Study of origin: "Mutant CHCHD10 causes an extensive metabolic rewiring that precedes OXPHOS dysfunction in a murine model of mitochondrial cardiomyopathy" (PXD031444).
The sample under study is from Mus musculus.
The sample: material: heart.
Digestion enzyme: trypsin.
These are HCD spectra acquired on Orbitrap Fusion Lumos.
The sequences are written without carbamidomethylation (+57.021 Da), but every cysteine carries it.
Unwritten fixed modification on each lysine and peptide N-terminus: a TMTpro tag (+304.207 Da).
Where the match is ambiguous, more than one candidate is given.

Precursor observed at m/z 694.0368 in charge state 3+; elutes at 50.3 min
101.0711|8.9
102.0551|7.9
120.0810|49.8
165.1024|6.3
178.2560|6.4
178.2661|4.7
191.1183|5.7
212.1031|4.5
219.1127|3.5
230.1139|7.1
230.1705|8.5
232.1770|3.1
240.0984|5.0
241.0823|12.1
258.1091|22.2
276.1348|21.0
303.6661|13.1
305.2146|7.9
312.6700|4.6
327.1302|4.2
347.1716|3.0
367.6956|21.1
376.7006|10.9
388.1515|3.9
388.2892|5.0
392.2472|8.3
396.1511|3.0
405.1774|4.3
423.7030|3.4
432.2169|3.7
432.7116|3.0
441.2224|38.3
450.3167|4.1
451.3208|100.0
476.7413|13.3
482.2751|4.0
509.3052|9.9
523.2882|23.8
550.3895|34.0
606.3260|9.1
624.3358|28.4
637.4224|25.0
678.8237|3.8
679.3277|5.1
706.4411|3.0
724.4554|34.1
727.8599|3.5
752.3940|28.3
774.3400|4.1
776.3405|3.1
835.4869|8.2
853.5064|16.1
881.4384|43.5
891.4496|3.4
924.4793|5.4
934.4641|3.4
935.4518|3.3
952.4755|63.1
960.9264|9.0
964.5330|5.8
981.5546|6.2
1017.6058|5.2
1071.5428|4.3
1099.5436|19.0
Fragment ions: y1 +K = 451.3208, y2 +V = 550.3895, y3 +S = 637.4224, y4 +S = 724.4554, y6 +QE = 981.5546, b1 +S = 392.2472, b2 +M = 523.2882, b3 +T = 624.3358, b4 +Q = 752.3940, b5 +E = 881.4384, b6 +A = 952.4755, b7 +F = 1099.5436, y4-H2O = 706.4411, y5-H2O = 835.4869, y6-NH3 = 964.5330, y6-H2O^2 = 482.2751, b3-H2O = 606.3260, b6-H2O = 934.4641, b6-NH3 = 935.4518, a6 = 924.4793, a7 = 1071.5428, internal AF-CO = 191.1183, internal TQ-H2O = 212.1031, internal AF = 219.1127, internal TQ = 230.1139, internal QE-H2O = 240.0984, internal QE = 258.1091, internal FQ = 276.1348, internal AFQ = 347.1716, internal FQE = 405.1774, imm. Q = 101.0711, imm. E = 102.0551, imm. F = 120.0810, whole tag = 305.2146
Rank 1: SMTQEAFQESSVK (0.99)
Modifications: only the fixed ones; Elemental formula: C77[13C]14H148N18[15N]4O30S; Error: +3.9 ppm; Protein match: SUN domain-containing protein 2 (Sun2, Q8BJS4); Location: 411-423; Protein's organism: Mus musculus; Measured neutral mass: 2079.089 Da